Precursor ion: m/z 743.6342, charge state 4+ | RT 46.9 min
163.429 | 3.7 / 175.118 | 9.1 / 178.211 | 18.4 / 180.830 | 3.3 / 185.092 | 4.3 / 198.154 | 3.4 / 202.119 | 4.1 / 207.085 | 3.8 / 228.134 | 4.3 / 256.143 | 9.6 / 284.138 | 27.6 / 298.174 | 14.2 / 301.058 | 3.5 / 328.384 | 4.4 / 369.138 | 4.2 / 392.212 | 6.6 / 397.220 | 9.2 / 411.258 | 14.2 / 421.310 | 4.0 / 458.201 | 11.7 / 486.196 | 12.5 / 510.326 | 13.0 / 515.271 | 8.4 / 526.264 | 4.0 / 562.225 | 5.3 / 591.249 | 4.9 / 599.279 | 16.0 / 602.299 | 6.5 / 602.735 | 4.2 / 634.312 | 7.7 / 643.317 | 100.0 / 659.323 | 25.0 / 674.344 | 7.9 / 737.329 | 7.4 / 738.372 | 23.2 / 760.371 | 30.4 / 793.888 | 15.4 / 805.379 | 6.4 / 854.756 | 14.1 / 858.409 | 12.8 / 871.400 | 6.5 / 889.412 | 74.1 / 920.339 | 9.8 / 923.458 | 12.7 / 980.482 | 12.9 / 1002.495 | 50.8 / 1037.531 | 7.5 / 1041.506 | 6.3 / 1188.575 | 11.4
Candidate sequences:
#1 SPILVGGQM[Oxidation]LNLQEPSHLHVMGEVVDR (fairly high)
Share of listed intensity explained: 22%; Backbone bonds with an ion: 11 of 26; Protein's organism: Mycolicibacterium smegmatis; Residues the ladder does not order: S1-P2, G6-L10, L12-E14, P15-L18, H19-V20, G22-D26
Matched peaks:
175.118  y1
185.092  b2
298.174  b3
411.258  b4
510.326  b5
674.344  y6
738.372  y13^2
793.888  y14-H2O^2
805.379  y7
858.409  y15-NH3^2
923.458  y16^2
980.482  y17^2
1041.506  y9
Likely interfering peptide: SDPWIETGSGPWR/2 at m/z 744.35, with b4 486.196, y4 515.271, b5 599.279, y5 602.299, y6 659.323, y7 760.371, y8 889.412, y9 1002.495, y10 1188.575

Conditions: Sample source (organism): Mycolicibacterium smegmatis. The sample: material: cells; genotype: wild type (untagged); time: stationary phase (24 h); medium: Middlebrook 7H9 with 0.2% glycerol and 0.05% Tween 80; extract: anti-FLAG immunoprecipitation eluate. Digestion enzyme: trypsin. Fragmentation: HCD; instrument: Orbitrap Fusion Lumos.